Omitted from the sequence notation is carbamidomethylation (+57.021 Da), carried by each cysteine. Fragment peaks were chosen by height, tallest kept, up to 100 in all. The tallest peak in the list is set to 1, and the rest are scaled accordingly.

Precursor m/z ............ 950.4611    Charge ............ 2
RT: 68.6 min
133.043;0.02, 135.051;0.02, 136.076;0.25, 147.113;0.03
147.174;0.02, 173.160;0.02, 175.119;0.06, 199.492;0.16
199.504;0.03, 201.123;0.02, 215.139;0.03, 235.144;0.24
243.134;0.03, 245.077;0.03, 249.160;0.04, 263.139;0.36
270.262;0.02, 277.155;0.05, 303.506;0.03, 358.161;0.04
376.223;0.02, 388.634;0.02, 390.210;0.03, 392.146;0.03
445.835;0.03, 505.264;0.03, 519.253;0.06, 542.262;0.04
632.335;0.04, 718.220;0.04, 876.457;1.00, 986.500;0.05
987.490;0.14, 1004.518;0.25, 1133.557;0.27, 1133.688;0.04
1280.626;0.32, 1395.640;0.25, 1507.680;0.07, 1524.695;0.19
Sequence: VYLEDFEQPFLEQSR
Confidence: firm
Molecular formula: C87H126N20O28 | Calculated monoisotopic mass: 1898.9050 Da | Precursor mass error: +1.4 ppm | Intensity explained: 88% | Bonds covered: 11 of 14 | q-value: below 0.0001 | Precursor neutral mass: 1898.908 Da | Residues the ladder does not order: V1-Y2, P9-F10, Q13-S14
Peak identities: 136.076 (imm Y), 175.119 (y1), 215.139 (internal LE-CO), 235.144 (a2), 243.134 (internal LE), 245.077 (internal ED), 249.160 (internal YL-CO), 263.139 (b2), 277.155 (internal YL), 358.161 (internal LED), 376.223 (b3), 390.210 (y3), 392.146 (internal EDF), 505.264 (b4), 519.253 (y4), 632.335 (y5), 876.457 (y7), 986.500 (y8-H2O), 987.490 (y8-NH3), 1004.518 (y8), 1133.557 (y9), 1280.626 (y10), 1395.640 (y11), 1507.680 (y12-NH3), 1524.695 (y12)

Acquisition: Organism: Schistosoma mansoni. The sample: material: esophageal fragment; time: adult, 45 days after mouse infection. Cleavage enzyme: trypsin.